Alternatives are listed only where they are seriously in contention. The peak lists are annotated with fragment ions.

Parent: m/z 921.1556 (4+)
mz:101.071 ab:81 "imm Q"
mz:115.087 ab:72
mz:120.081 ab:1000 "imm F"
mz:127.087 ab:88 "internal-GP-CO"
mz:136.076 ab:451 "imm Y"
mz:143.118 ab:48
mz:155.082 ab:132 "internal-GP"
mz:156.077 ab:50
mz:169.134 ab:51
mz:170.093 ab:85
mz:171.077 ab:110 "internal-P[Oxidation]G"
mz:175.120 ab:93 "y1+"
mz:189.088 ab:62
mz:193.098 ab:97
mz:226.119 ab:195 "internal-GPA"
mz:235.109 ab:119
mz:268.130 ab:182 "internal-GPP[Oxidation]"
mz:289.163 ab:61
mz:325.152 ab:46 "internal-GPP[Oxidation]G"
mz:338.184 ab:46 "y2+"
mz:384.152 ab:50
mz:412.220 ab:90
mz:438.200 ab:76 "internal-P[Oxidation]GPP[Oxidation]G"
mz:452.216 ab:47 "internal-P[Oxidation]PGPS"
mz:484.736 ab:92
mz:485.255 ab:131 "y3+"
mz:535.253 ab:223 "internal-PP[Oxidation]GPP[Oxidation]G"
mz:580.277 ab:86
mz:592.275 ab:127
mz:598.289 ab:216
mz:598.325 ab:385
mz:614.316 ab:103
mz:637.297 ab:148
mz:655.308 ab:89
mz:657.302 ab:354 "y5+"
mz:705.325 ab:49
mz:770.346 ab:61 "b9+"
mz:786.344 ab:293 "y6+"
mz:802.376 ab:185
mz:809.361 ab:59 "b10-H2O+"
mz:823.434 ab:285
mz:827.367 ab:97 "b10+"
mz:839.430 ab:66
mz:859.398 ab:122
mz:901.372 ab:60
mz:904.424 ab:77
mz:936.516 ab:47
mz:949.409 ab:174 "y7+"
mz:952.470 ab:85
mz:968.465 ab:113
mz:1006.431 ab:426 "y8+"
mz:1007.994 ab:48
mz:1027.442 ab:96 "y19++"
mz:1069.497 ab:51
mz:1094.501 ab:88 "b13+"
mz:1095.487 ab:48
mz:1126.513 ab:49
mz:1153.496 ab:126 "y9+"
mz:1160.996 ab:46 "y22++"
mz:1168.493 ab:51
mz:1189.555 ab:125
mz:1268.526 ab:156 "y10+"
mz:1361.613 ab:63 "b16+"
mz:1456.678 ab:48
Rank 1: GSQGSQGPAGPP[Oxidation]GPP[Oxidation]GP[Oxidation]PGP[Oxidation]PGPSGGGYDFGYEGDFYR (prob. 0.10); alternatively GSQGSQGPAGP[Oxidation]PGPP[Oxidation]GPP[Oxidation]GP[Oxidation]PGPSGGGYDFGYEGDFYR (prob. 0.10); alternatively GSQGSQGPAGP[Oxidation]PGPP[Oxidation]GP[Oxidation]PGPP[Oxidation]GPSGGGYDFGYEGDFYR (prob. 0.10)
Precursor neutral mass: 3680.593 Da

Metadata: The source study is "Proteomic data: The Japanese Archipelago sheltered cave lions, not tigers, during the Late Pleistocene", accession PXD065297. Conditions of this sample: organism: Panthera leo; material: bone; setting: modern museum specimen; extract: ammonium bicarbonate extraction, trypsin digestion. Protease: trypsin. Measured on Orbitrap Exploris 480 (HCD).